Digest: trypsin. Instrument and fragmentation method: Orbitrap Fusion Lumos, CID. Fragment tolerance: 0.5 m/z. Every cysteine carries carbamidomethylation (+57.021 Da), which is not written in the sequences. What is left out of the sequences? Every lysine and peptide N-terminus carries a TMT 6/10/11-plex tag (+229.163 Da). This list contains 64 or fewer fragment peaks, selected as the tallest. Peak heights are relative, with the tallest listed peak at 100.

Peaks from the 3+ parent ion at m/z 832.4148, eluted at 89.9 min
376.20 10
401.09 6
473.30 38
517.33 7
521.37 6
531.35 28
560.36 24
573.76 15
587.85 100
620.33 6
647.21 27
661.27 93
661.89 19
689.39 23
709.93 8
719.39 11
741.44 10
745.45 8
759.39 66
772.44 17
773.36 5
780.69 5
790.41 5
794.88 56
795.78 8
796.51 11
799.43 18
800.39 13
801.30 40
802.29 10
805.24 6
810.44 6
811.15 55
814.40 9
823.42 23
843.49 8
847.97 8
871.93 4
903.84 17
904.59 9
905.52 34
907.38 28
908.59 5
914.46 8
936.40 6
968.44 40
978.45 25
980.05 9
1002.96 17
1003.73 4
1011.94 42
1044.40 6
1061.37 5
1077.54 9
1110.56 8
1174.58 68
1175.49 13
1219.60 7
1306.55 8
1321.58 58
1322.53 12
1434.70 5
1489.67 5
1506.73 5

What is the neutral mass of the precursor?
2494.223 Da, where the mass equals 3 times (m/z − 1.00728).

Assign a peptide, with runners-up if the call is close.
CCNHPYLFPVAAM(ox)ESPK [secure, 99%]

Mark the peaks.
y1 = 376.20; b4++ = 401.09; y2 = 473.30; b6++ = 531.35; y3 = 560.36; y9++ or b7++ = 587.85; b3-NH3 = 647.21; b8++ or y10++ = 661.27; y4 = 689.39; b9++ = 709.93; b10++ = 759.39; y12-H2O++ = 790.41; b11++ = 794.88; y12++ = 799.43; b4 = 801.30; b4 iso1 = 802.29; y13++ = 847.97; b13++ = 903.84; y6 = 907.38; b14++ = 968.44; y7 = 978.45; b15-H2O++ = 1002.96; b15++ = 1011.94; b6 = 1061.37; y8 = 1077.54; y9 = 1174.58; y9 iso1 = 1175.49; b8 or y10 = 1321.58; y11 = 1434.70

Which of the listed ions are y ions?
y1, y2, y3, y4, y6, y7, y8, y9, y11, y12 and y13.

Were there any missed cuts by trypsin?
Zero missed sites.

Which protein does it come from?
Chromodomain-helicase-DNA-binding protein 3 (CHD3, Q12873), residues 1028 to 1044.

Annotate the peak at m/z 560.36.
m/z 560.36 is labelled y3, which refers to the last 3 residues (SPK), charge 1+.